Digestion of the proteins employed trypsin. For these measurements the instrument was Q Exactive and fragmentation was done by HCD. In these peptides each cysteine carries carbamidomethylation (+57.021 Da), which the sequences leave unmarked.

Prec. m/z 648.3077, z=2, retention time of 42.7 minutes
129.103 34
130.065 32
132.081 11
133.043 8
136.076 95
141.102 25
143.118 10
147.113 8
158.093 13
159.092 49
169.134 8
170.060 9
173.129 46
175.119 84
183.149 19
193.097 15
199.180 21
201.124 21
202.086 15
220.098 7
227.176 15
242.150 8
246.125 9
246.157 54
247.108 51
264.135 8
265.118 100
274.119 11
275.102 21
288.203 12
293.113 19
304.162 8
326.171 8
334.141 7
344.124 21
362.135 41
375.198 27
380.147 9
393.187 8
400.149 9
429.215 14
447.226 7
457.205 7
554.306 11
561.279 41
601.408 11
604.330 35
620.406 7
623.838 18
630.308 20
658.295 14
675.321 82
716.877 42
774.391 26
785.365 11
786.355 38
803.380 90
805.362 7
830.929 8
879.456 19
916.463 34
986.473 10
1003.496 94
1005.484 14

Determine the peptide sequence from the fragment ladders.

With m/z 648.3077 and charge 2+, the precursor has a neutral mass of 1294.601 Da.

Starting from water plus a proton (19.018), the y series reads from the C-terminus:
y1 175.119: +156.101 = R
y2 246.157: +71.038 = A
y3 375.198: +129.041 = E
y4 561.279: +186.081 = W
y5 675.321: +114.042 = N
y6 803.380: +128.059 = Q
y7 916.463: +113.083 = L/I
y8 1003.496: +87.033 = S
MH+ minus the last y ion: 292.11 = tentatively E + Y, order unknown

The b series is read from the N-terminus and starts from a proton (1.007):
b2 293.113: +292.106 = tentatively E + Y, order unknown
b3 380.147: +87.034 = S

Together the steps give <gap 292.106>SLQNWEAR, with each open stretch written as its mass. Leu and Ile weigh the same, so both are written L.

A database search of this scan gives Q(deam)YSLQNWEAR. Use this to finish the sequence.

292.106 = Q(deam)Y (calculated 292.106)
Its calculated mass is 1294.594 Da, and the precursor gives 1294.601.

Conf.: confident
Peaks accounted for: 265.118 is a(2)+ | 136.076 is imm(Y) | 1003.496 is y(8)+ | 803.380 is y(6)+ | 175.119 is y(1)+ | 675.321 is y(5)+ | 246.157 is y(2)+ | 159.092 is imm(W) | 173.129 is SL-CO internal | 362.135 is b(3)-H2O+ | 561.279 is y(4)+ | 786.355 is y(6)-NH3+ | 916.463 is y(7)+ | 375.198 is y(3)+ | 201.124 is SL internal | 275.102 is b(2)-H2O+ | 293.113 is b(2)+ | 658.295 is y(5)-NH3+ | 158.093 is y(1)-NH3+ | 785.365 is y(6)-H2O+ | 986.473 is y(8)-NH3+ | 380.147 is b(3)+ | 393.187 is y(6)-H2O++ | 242.150 is LQ internal